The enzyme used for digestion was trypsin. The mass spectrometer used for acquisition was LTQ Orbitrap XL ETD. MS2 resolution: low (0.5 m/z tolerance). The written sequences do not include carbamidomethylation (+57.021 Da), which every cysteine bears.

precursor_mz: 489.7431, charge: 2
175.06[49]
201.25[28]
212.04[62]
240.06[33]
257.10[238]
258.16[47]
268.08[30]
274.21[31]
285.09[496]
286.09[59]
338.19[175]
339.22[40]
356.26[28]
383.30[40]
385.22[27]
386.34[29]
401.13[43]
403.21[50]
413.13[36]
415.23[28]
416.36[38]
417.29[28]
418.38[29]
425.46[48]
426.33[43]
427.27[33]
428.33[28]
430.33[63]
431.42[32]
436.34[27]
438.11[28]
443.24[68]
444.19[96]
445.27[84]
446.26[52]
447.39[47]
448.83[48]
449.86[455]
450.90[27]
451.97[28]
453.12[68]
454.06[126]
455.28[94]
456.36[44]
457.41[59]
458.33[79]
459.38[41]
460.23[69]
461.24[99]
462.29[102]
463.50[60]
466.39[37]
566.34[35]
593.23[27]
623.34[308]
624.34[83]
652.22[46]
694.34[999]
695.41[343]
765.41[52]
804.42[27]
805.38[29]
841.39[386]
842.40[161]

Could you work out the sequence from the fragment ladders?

The neutral mass calculated from the precursor m/z 489.7431 and charge 2+ is 977.472 Da.

y ladder as read from the C-terminus, with water plus a proton (19.018) as the base:
y1 175.06: +156.04 = R
y3 403.21: +228.15 = a gap that fits D + L/I, or E + V, or M + P, or N + N (order open)
y4 566.34: +163.13 = Y
y5 623.34: +57.00 = G
y6 694.34: +71.00 = A
y7 841.39: +147.05 = F
From: last y ion; to: whole peptide (MH+); difference: 137.09 = H

b series, N-terminal residue first, counted from a proton (1.007):
b2 285.09: +284.08 = a gap that fits F + H, or H + M(+15.99), or K/Q + R (order open)
b3 356.26: +71.17 = A
b4 413.13: +56.87 = G
b(n) 804.42: +391.29 = a gap (residues unknown)
Difference between MH+ less water and the last b ion: 156.05 = R

From these steps alone: HFAGY{228.15}R.

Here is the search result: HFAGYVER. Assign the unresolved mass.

The gap of 228.15 is VE, calculated 228.111.
Total: 977.472 Da calculated, 977.472 Da from the precursor.

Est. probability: 0.99
Explained peaks:
| m/z | ion |
|---|---|
| 175.06 | y1 |
| 257.10 | a2 |
| 285.09 | b2 |
| 338.19 | b3-H2O |
| 356.26 | b3 |
| 403.21 | y3 |
| 413.13 | b4 |
| 566.34 | y4 |
| 623.34 | y5 |
| 624.34 | y5 M+1 |
| 694.34 | y6 |
| 695.41 | y6 M+1 |
| 804.42 | b7 |
| 841.39 | y7 |
| 842.40 | y7 M+1 |